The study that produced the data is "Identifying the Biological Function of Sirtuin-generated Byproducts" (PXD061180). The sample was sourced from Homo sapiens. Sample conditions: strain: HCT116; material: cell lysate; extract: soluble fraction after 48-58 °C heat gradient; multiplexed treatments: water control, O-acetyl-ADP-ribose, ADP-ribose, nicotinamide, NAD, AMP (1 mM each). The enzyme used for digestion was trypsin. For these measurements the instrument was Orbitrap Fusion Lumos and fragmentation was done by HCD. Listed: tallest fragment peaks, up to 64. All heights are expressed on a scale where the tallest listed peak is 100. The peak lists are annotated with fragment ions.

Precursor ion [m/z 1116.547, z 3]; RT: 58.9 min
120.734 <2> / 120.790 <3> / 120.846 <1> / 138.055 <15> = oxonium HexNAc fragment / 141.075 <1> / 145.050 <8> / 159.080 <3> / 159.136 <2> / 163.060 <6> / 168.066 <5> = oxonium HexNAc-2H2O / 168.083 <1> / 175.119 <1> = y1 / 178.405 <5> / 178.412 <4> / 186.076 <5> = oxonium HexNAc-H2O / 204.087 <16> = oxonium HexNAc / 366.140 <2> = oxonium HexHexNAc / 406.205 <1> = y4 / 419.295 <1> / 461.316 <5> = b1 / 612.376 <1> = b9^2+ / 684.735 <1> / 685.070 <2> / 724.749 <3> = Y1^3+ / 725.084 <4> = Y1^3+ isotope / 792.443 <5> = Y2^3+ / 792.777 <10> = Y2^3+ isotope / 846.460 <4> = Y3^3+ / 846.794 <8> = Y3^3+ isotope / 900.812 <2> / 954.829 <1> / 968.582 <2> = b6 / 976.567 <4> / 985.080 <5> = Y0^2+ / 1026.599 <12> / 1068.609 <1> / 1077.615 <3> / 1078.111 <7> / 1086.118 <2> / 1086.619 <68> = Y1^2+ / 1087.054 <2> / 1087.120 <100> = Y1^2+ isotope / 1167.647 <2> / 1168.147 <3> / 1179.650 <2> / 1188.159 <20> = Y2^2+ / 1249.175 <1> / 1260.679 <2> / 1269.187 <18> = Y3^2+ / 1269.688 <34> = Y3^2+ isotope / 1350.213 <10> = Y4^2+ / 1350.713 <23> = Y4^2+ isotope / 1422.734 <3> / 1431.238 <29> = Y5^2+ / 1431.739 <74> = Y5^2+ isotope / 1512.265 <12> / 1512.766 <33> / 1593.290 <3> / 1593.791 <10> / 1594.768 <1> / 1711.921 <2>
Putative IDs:
1. [TMTpro]-RPPLAELAALN[Glycan:HexNAc2Hex6]LSGSR (probable, 90%)
Mods: a TMTpro tag on the N-terminus and an N-glycan of composition HexNAc2Hex6 on N11
Monoisotopic mass: 3346.6198 Da
Bonds covered: 5 of 15